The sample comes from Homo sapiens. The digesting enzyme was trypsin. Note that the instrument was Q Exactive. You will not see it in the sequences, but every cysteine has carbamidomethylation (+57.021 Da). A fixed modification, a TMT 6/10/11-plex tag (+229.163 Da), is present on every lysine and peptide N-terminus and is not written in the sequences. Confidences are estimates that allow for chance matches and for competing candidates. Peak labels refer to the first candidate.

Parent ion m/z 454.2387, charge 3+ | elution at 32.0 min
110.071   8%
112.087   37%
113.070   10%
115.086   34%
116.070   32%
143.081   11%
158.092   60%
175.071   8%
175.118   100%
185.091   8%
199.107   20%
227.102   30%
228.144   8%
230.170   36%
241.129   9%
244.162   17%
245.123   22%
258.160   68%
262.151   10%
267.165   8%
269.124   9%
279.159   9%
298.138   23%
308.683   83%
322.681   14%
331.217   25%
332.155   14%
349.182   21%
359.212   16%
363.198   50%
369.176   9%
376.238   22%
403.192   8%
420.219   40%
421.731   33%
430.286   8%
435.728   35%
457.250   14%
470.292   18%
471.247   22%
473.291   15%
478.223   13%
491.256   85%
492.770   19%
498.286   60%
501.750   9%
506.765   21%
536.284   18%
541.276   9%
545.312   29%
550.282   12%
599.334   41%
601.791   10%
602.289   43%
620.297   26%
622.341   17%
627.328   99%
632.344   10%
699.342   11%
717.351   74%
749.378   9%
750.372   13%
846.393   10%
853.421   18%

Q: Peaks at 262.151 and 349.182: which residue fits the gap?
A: For a gap of 87.031, the match is serine (S), with residue mass 87.032.

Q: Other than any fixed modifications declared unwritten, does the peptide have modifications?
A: No modifications to list.

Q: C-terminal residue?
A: Arginine, written R.

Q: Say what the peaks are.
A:
- y(1) +R, 175.118
- y(2) +S, 262.151
- y(3) +S, 349.182
- y(4) +A, 420.219
- y(5) +A, 491.256
- y(6) +E, 620.297
- y(7) +P, 717.351
- y(8) +E, 846.393
- y(9) 2+ +R, 501.750
- b(1) +E, 359.212
- b(2) 2+ +R, 258.160
- b(3) 2+ +E, 322.681
- b(5) 2+ +PE, 435.728
- b(6) 2+ +A, 471.247
- b(7) 2+ +A, 506.765
- b(8) 2+ +S, 550.282
- y(1)-NH3, 158.092
- y(2)-NH3, 245.123
- y(3)-NH3, 332.155
- y(4)-NH3, 403.192
- y(6)-H2O, 602.289
- y(7)-H2O, 699.342
- b(2)-NH3, 498.286
- b(3)-NH3, 627.328
- b(5)-NH3, 853.421
- b(8)-H2O 2+, 541.276
- a(1), 331.217
- int. AA-CO, 115.086
- int. AA, 143.081
- int. SS, 175.071
- int. EP-CO, 199.107
- int. EP, 227.102
- int. PEA, 298.138
- int. PEAA, 369.176
- imm. R-NH3, 112.087
- whole tag, 230.170

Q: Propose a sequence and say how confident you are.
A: EREPEAASSR
Estimated probability: 99%

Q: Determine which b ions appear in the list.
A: b1, b2, b3, b5, b6, b7 and b8.

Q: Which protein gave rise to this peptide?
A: Ubiquitin carboxyl-terminal hydrolase 39 (USP39, Q53GS9), residues 35 to 44.

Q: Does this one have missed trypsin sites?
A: 1: after R2.